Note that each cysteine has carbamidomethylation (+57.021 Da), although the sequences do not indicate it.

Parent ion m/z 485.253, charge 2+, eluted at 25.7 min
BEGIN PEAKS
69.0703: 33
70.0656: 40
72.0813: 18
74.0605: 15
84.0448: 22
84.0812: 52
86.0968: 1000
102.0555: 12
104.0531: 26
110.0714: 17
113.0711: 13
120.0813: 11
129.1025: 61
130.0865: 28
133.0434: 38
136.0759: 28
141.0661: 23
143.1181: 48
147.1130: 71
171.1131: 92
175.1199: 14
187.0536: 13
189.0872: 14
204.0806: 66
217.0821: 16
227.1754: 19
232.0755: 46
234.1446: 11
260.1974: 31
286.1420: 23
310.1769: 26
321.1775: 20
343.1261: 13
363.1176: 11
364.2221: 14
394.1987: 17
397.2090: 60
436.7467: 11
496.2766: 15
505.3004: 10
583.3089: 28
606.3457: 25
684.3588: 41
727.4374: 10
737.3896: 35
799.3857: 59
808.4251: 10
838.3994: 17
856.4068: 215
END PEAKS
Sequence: IGDTSVSYK
ID confidence: high, 99%
Next best: nothing close
PTMs: none | Molecular formula: C42H68N10O16 | Monoisotopic mass: 968.4815 Da | Matched intensity: 76% | Organism: Mus musculus | Residues whose order the peaks leave open: none
Explained peaks: {"immonium V": 72.08, "immonium T": 74.06, "immonium K-NH3": 84.08, "immonium L/I": 86.10, "y1-H2O": 129.10, "y1-NH3": 130.09, "immonium Y": 136.08, "a2": 143.12, "y1": 147.11, "b2": 171.11, "int TS": 189.09, "int DT": 217.08, "b3": 286.14, "y2": 310.18, "y3": 397.21, "y4": 496.28, "y5": 583.31, "y6": 684.36, "y7": 799.39, "y8-H2O": 838.40, "y8": 856.41}

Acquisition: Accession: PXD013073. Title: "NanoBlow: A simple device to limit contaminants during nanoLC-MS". The sample was prepared from Mus musculus. Experimental condition: material: brain tryptic digest; dose: 100 ng peptide injected. The digest was prepared with trypsin. Data were collected with HCD fragmentation on Q Exactive.